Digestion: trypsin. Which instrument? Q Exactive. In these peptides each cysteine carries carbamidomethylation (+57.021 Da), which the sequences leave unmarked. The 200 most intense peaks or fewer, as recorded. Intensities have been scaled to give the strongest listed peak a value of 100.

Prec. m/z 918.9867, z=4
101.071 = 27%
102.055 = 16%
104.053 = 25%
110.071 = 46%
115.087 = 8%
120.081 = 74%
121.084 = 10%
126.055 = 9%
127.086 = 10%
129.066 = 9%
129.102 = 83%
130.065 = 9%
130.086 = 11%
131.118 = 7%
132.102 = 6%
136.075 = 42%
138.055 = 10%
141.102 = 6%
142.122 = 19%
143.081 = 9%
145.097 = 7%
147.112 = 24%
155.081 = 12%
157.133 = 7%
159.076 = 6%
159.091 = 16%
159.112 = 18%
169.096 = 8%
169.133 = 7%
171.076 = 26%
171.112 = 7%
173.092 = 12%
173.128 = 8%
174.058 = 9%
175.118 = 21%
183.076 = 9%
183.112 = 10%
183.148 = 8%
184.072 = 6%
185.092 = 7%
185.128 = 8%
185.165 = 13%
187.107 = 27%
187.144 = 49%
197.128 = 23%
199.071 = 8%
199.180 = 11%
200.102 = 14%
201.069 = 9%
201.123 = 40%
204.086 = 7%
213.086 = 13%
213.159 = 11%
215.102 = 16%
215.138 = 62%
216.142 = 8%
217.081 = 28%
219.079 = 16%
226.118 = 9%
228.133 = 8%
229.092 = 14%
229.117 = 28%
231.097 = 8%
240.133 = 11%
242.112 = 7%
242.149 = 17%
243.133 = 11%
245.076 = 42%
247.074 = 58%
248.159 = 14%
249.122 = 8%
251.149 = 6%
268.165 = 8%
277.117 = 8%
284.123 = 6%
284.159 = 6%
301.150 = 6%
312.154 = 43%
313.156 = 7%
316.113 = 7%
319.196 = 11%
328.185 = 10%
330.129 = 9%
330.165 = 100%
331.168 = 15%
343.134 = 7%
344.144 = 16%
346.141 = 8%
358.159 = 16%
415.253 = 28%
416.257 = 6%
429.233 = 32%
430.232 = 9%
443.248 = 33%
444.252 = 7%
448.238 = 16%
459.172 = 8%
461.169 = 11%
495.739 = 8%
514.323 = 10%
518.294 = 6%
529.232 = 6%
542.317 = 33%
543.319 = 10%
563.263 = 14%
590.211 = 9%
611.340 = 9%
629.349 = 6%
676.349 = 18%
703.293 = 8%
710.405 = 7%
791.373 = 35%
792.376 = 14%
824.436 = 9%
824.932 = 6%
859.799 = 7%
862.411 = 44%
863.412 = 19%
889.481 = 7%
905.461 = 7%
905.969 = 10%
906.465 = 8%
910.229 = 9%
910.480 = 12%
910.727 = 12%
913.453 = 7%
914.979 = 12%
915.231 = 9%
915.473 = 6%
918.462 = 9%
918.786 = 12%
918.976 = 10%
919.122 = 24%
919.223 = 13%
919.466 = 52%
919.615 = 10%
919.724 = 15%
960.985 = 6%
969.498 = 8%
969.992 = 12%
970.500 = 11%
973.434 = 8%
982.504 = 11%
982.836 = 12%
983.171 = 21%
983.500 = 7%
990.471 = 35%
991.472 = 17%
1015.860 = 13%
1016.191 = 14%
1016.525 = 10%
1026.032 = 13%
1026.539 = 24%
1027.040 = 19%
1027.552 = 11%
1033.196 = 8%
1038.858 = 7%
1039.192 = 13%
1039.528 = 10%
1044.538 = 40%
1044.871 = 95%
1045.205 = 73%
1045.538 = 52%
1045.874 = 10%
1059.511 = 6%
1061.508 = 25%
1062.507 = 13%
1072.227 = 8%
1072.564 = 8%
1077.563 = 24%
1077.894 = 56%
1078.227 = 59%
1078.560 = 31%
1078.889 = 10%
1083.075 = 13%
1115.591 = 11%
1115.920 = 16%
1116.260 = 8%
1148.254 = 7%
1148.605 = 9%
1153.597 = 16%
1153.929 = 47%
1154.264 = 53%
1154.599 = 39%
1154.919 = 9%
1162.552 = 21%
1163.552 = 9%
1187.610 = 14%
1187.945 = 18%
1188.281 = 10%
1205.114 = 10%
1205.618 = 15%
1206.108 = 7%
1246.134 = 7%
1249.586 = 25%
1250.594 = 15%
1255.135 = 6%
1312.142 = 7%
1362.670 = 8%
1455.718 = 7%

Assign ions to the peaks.
101.071  immonium Q
102.055  immonium E
129.102  y1-H2O
130.086  y1-NH3
147.112  y1
187.144  a2
197.128  b2-H2O
215.138  b2
216.142  b2 M+1
248.159  y2
301.150  int SVN
312.154  b3-H2O
313.156  b3-H2O M+1
316.113  int DEA
319.196  y3
328.185  int DLV
330.165  b3
331.168  b3 M+1
343.134  int NNN
344.144  int DLD
358.159  int LDE
415.253  a4
416.257  a4 M+1
429.233  int TDLV
443.248  b4
444.252  b4 M+1
448.238  y4
495.739  y9^2
514.323  a5
542.317  b5
543.319  b5 M+1
563.263  y5
611.340  b6-H2O
629.349  b6
676.349  y6
710.405  b7-H2O
791.373  y7
792.376  y7 M+1
862.411  y8
863.412  y8 M+1
918.976  parent^4
919.223  parent^4 M+1
982.504  y27^3
982.836  y27^3 M+1
983.171  y27^3 M+2
983.500  y27^3 M+3
990.471  y9
991.472  y9 M+1
1044.538  y29^3
1044.871  y29^3 M+1
1045.205  y29^3 M+2
1045.538  y29^3 M+3
1061.508  y10
1062.507  y10 M+1
1077.563  y30^3
1077.894  y30^3 M+1
1078.227  y30^3 M+2
1078.560  y30^3 M+3
1153.597  y32^3
1153.929  y32^3 M+1
1154.264  y32^3 M+2
1154.599  y32^3 M+3
1162.552  y11
1163.552  y11 M+1
1249.586  y12
1250.594  y12 M+1
1362.670  y13

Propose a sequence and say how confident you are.
ITDLVSVNNNLTAIKNKLETELSTAQADLDEATK (99%)